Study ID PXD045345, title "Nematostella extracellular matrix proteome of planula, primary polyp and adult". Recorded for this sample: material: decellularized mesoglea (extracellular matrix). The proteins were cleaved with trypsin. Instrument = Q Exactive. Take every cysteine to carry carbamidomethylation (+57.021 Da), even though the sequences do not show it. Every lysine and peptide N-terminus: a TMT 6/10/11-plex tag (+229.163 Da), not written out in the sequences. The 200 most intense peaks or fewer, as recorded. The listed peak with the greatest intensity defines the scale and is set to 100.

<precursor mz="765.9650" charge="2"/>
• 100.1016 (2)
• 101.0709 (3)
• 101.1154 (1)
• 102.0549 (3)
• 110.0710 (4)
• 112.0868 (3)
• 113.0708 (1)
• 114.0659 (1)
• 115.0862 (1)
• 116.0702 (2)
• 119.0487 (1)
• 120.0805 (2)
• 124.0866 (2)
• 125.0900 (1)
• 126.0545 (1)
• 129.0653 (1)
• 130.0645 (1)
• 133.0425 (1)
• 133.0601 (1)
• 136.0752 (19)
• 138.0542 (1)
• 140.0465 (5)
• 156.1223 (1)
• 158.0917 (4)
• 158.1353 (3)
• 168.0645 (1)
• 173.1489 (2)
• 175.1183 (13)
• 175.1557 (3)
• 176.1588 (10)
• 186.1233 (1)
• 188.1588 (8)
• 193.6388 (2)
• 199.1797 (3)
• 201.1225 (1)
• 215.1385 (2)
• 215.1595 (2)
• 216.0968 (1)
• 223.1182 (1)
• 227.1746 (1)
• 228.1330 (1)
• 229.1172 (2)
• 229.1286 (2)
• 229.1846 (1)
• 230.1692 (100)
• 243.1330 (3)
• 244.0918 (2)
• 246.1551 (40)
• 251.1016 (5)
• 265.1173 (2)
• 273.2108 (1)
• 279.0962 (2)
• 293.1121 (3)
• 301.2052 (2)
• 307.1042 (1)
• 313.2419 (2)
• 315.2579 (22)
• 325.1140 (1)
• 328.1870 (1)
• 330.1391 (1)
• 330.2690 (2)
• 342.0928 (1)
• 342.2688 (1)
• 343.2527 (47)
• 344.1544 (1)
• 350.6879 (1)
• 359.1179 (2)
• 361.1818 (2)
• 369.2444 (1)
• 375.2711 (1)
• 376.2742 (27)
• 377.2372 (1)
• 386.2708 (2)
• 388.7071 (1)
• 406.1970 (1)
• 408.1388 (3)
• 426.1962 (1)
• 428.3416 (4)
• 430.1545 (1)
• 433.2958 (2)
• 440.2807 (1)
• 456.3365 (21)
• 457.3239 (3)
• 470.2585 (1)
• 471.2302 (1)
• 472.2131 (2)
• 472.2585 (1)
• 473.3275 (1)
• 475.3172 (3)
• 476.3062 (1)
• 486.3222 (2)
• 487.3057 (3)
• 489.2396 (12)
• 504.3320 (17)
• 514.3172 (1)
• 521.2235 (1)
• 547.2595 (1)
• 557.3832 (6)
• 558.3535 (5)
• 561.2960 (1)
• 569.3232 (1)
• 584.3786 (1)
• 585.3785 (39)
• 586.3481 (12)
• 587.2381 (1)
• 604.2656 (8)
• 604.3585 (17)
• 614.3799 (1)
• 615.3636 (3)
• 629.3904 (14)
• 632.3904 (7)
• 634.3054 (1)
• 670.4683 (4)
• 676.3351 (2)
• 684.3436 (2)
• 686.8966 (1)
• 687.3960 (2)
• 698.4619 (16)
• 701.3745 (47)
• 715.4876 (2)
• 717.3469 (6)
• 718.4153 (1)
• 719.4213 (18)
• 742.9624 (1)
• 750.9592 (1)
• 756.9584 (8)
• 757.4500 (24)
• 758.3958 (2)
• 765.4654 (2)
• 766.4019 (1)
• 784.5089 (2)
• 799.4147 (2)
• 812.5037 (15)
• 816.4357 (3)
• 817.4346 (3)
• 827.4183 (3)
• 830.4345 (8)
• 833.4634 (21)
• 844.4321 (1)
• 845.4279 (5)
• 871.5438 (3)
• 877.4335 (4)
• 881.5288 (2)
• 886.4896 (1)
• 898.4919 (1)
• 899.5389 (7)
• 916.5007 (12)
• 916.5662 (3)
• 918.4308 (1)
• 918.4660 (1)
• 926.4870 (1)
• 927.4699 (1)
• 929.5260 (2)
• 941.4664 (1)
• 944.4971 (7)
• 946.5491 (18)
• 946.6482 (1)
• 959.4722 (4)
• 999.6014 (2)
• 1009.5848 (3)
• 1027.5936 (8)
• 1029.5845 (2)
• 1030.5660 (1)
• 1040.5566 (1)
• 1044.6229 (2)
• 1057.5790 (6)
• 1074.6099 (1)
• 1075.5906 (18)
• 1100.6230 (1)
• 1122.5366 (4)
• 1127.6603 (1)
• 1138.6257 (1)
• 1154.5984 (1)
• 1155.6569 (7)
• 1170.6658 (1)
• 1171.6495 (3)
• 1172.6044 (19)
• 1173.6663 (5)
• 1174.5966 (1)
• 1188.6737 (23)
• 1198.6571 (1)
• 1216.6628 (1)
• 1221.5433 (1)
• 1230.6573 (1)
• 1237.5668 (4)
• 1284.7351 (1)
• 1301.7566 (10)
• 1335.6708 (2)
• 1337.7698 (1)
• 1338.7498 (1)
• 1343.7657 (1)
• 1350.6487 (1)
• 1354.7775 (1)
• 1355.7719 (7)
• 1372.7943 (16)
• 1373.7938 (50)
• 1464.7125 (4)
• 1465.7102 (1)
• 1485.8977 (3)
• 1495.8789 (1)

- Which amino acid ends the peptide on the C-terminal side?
  Lysine, K.

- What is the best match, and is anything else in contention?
    LLELNSQQK (99%)

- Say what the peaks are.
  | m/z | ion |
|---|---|
| 101.0709 | imm Q |
| 102.0549 | imm E |
| 215.1385 | LE-CO internal |
| 216.0968 | SQ internal |
| 228.1330 | LN internal |
| 230.1692 | tag ion |
| 243.1330 | LE internal |
| 315.2579 | a1 |
| 330.1391 | NSQ internal |
| 343.2527 | b1 |
| 344.1544 | SQQ internal |
| 376.2742 | y1 |
| 428.3416 | a2 |
| 456.3365 | b2 |
| 470.2585 | LELN internal |
| 486.3222 | y2-H2O |
| 487.3057 | y2-NH3 |
| 504.3320 | y2 |
| 557.3832 | a3 |
| 585.3785 | b3 |
| 614.3799 | y3-H2O |
| 615.3636 | y3-NH3 |
| 632.3904 | y3 |
| 670.4683 | a4 |
| 698.4619 | b4 |
| 719.4213 | y4 |
| 756.9584 | prec-H2O++ |
| 757.4500 | prec-NH3++ |
| 784.5089 | a5 |
| 812.5037 | b5 |
| 816.4357 | y5-NH3 |
| 817.4346 | y5-NH3 M+1 |
| 833.4634 | y5 |
| 871.5438 | a6 |
| 881.5288 | b6-H2O |
| 899.5389 | b6 |
| 929.5260 | y6-NH3 |
| 946.5491 | y6 |
| 999.6014 | a7 |
| 1009.5848 | b7-H2O |
| 1027.5936 | b7 |
| 1057.5790 | y7-H2O |
| 1075.5906 | y7 |
| 1127.6603 | a8 |
| 1138.6257 | b8-NH3 |
| 1155.6569 | b8 |
| 1170.6658 | y8-H2O |
| 1171.6495 | y8-NH3 |
| 1188.6737 | y8 |

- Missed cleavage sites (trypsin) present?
  The peptide contains none.

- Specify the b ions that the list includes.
  b1, b2, b3, b4, b5, b6, b7 and b8.

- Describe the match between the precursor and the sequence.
  The m/z calculates to 765.9664, so the error is -1.9 ppm.